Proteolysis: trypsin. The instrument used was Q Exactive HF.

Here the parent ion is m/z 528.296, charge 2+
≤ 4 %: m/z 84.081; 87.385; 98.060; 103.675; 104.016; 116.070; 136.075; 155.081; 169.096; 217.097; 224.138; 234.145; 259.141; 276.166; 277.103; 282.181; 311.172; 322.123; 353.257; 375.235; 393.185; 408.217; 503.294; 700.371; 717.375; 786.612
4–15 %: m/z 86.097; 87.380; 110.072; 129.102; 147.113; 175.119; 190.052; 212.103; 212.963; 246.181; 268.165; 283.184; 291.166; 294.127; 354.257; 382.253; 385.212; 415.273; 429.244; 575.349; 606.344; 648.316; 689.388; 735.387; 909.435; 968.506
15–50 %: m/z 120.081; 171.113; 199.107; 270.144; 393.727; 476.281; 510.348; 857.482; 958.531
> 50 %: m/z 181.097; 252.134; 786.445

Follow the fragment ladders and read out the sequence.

The precursor appears at m/z 528.296 with charge 2+; its neutral mass is 1054.577 Da.

y series read C-terminus first; origin at water plus a proton (19.018):
y1 175.119: +156.101 = R
y2 276.166: +101.047 = T
y3 375.235: +99.069 = V
y4 476.281: +101.046 = T
y5 575.349: +99.068 = V
y6 689.388: +114.039 = N
y7 786.445: +97.057 = P
y8 857.482: +71.037 = A
y9 958.531: +101.049 = T
What is left from the last y ion to MH+: 97.05 = P

The b ladder begins at 1.007 (a proton) and is read from the N-terminus:
b2 199.107: +198.100 = a gap that could be P + T
b3 270.144: +71.037 = A

PTAPNVTVTR, calculated mass 1054.577 Da, is the peptide that was matched.

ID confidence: 99%
Identified fragments: internal AP (169.096) | a2+ (171.113) | y1+ (175.119) | b2-H2O+ (181.097) | b2+ (199.107) | internal PN (212.103) | b3-H2O+ (252.134) | y2-NH3+ (259.141) | b3+ (270.144) | y2+ (276.166) | internal PNV (311.172) | y3+ (375.235) | y7-NH3++ (385.212) | y7++ (393.727) | y8++ (429.244) | y4+ (476.281) | y5+ (575.349) | y6+ (689.388) | y7+ (786.445) | y8+ (857.482) | y9+ (958.531)